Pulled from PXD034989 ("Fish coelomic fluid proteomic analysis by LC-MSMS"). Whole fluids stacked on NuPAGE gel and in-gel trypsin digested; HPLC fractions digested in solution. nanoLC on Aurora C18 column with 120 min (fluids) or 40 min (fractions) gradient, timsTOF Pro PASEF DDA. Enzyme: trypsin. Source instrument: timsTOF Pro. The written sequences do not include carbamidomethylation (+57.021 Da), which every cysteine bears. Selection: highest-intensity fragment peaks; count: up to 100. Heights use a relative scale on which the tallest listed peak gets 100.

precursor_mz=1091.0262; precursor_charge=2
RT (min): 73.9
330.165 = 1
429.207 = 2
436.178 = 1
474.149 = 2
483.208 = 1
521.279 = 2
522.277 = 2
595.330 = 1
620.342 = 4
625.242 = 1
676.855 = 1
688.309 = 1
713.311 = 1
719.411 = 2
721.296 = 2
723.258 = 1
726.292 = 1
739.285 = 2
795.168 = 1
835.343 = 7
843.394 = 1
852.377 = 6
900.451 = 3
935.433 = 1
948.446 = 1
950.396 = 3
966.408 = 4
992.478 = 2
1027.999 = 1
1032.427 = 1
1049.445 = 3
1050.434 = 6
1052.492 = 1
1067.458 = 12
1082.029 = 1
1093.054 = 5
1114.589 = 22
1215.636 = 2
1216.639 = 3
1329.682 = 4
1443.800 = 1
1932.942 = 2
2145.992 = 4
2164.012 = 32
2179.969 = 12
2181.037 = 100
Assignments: y4 at 521.279 | y5 at 620.342 | y6 at 719.411 | y10 at 1114.589 | y11 at 1215.636 | y12 at 1329.682 | y17 at 1932.942 | b5 at 625.242 | b6 at 739.285 | b7 at 852.377 | b8 at 966.408 | b9 at 1067.458 | b7-NH3 at 835.343 | b9-H2O at 1049.445 | b9-NH3 at 1050.434 | precursor-H2O(2+) at 1082.029 | precursor at 2181.037 | y11 M+1 at 1216.639
First choice: FTMMNNLNTPPNSVVCLTK
Reliability: secure, 99%
PTMs: only the fixed ones | Calculated mass: 2180.0428 Da | Mass error: -2.3 ppm | Matched intensity: 67% | Bond coverage: 9 of 18 | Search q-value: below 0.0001 | Order not fixed by the main ion series: F1-T2, M3-N5, P10-S13, C16-K19